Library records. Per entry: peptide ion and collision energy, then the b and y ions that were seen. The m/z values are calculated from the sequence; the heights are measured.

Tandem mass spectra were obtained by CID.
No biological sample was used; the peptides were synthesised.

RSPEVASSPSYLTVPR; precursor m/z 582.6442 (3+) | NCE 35
171.1002 : 19 (b3++)
175.1190 : 58 (y1)
186.1237 : 11 (y3++)
236.6475 : 6 (y4++)
244.1404 : 23 (b2)
272.1717 : 559 (y2)
285.1557 : 48 (b5++)
293.1896 : 41 (y5++)
320.6743 : 76 (b6++)
341.1932 : 52 (b3)
364.1903 : 102 (b7++)
371.2401 : 583 (y3)
374.7213 : 60 (y6++)
407.7063 : 194 (b8++)
418.2372 : 30 (y7++)
456.2327 : 69 (b9++)
466.7636 : 681 (y8++)
470.2358 : 144 (b4)
472.2878 : 731 (y4)
499.7487 : 138 (b10++)
510.2797 : 213 (y9++)
569.3042 : 249 (b5)
585.3719 : 13 (y5)
589.3142 : 30 (y11++)
637.8224 : 938 (b12++)
638.8484 : 208 (y12++)
640.3413 : 218 (b6)
688.3463 : 960 (b13++)
703.3698 : 77 (y13++)
727.3734 : 220 (b7)
737.8804 : 999 (b14++)
748.4352 : 134 (y6)
751.8961 : 172 (y14++)
786.4069 : 62 (b15++)
795.4121 : 66 (y15++)
814.4053 : 489 (b8)
835.4672 : 86 (y7)
911.4581 : 8 (b9)
932.5200 : 500 (y8)
998.4902 : 33 (b10)
1019.5520 : 97 (y9)
1106.5841 : 22 (y10)
1161.5535 : 20 (b11)
1177.6212 : 2 (y11)
1276.6896 : 4 (y12)

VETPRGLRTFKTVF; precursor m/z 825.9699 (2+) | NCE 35
265.1547 : 4 (y2)
330.1660 : 8 (b3)
366.2024 : 2 (y3)
377.2163 : 19 (b7++)
427.2187 : 2 (b4)
449.7609 : 4 (y7++)
455.2669 : 8 (b8++)
494.2973 : 14 (y4)
505.7907 : 6 (b9++)
506.3029 : 1 (y8++)
579.3250 : 22 (b10++)
583.3198 : 38 (b5)
612.8642 : 29 (y10++)
640.3413 : 22 (b6)
641.3657 : 20 (y5)
643.3724 : 66 (b11++)
661.3906 : 225 (y11++)
693.8962 : 48 (b12++)
711.9144 : 999 (y12++)
743.4304 : 261 (b13++)
753.4254 : 33 (b7)
776.4357 : 24 (y13++)
898.5145 : 11 (y7)
909.5265 : 26 (b8)
1011.5986 : 13 (y8)
1068.6200 : 90 (y9)
1157.6426 : 20 (b10)
1224.7212 : 7 (y10)
1285.7375 : 1 (b11)
1321.7739 : 6 (y11)
1386.7852 : 1 (b12)
1422.8217 : 1 (y12)

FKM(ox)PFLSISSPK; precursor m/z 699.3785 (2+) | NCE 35
244.1656 : 15 (y2)
276.1707 : 200 (b2)
331.1976 : 17 (y3)
366.2185 : 3 (y7++)
418.2296 : 31 (y4)
423.2061 : 174 (b3)
434.2253 : 2 (b7++)
488.2791 : 7 (y9++)
531.3137 : 21 (y5)
534.2833 : 8 (b9++)
561.7968 : 144 (y10++)
618.3457 : 68 (y6)
625.8443 : 75 (y11++)
667.3272 : 522 (b5)
731.4298 : 36 (y7)
780.4113 : 23 (b6)
867.4433 : 8 (b7)
878.4982 : 23 (y8)
975.5510 : 999 (y9)
980.5274 : 25 (b8)
1067.5594 : 13 (b9)
1122.5863 : 430 (y10)
1154.5914 : 39 (b10)
1250.6813 : 11 (y11)
1251.6442 : 10 (b11)

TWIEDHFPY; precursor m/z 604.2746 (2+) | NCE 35
182.0812 : 9 (y1)
279.1339 : 262 (y2)
282.1343 : 2 (y4++)
288.1343 : 617 (b2)
391.6770 : 1 (b6++)
401.2183 : 92 (b3)
426.2024 : 52 (y3)
460.7111 : 23 (y7++)
465.2112 : 24 (b7++)
513.7376 : 163 (b8++)
530.2609 : 62 (b4)
553.7507 : 62 (y8++)
563.2612 : 35 (y4)
645.2878 : 14 (b5)
678.2882 : 92 (y5)
782.3468 : 53 (b6)
807.3308 : 351 (y6)
920.4149 : 999 (y7)
929.4152 : 336 (b7)
1026.4680 : 13 (b8)
1106.4941 : 6 (y8)

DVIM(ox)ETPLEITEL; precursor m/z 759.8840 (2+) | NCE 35
215.1026 : 2 (b2)
261.1445 : 40 (y2)
328.1867 : 60 (b3)
362.1922 : 212 (y3)
475.2221 : 261 (b4)
475.2762 : 261 (y4)
604.2647 : 661 (b5)
604.3188 : 661 (y5)
705.3124 : 904 (b6)
717.4029 : 24 (y6)
802.3651 : 6 (b7)
814.4557 : 999 (y7)
915.4492 : 787 (b8)
915.5034 : 787 (y8)
1044.4918 : 519 (b9)
1044.5459 : 519 (y9)
1157.5758 : 701 (b10)
1191.5813 : 202 (y10)
1258.6235 : 248 (b11)
1387.6661 : 55 (b12)

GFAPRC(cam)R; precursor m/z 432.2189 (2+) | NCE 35
175.1190 : 173 (y1)
205.0972 : 477 (b2)
265.1477 : 45 (b5++)
276.1343 : 203 (b3)
294.6554 : 305 (y4++)
330.1739 : 244 (y5++)
335.1496 : 154 (y2)
345.1630 : 114 (b6++)
373.1870 : 74 (b4)
403.7081 : 999 (y6++)
529.2881 : 110 (b5)
588.3035 : 213 (y4)
659.3406 : 54 (y5)
689.3188 : 84 (b6)
806.4090 : 7 (y6)